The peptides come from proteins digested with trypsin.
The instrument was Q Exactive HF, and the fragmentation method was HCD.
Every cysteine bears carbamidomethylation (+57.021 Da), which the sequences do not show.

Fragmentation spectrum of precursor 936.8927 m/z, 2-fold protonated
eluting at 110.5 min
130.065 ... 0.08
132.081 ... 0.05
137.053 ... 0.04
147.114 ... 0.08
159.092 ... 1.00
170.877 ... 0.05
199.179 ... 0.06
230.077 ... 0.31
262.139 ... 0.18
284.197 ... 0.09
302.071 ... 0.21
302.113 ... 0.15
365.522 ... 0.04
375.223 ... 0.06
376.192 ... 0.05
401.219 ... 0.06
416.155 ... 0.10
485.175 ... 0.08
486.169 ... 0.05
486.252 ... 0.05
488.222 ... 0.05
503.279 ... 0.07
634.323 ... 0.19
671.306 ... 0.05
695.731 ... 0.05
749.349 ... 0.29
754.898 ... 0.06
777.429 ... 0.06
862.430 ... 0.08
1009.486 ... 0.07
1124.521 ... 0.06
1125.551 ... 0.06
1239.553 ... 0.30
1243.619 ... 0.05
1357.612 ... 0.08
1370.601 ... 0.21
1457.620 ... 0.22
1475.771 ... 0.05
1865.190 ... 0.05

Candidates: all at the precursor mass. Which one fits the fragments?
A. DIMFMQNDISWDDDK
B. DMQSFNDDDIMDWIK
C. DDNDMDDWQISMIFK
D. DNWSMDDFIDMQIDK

The answer is D. Matched b and y ions stand at 2 for A, 1 for B, 1 for C and 14 for D.

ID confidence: almost certain
Peak assignments: 147.11 is y1; 262.14 is y2; 375.22 is y3; 503.28 is y4; 634.32 is y5; 749.35 is y6; 862.43 is y7; 1009.49 is y8; 1124.52 is y9; 1239.55 is y10; 1370.60 is y11; 1457.62 is y12; 230.08 is b2; 416.16 is b3; 486.25 is y4-17; 485.18 is b4-18; 486.17 is b4-17; 159.09 is W immonium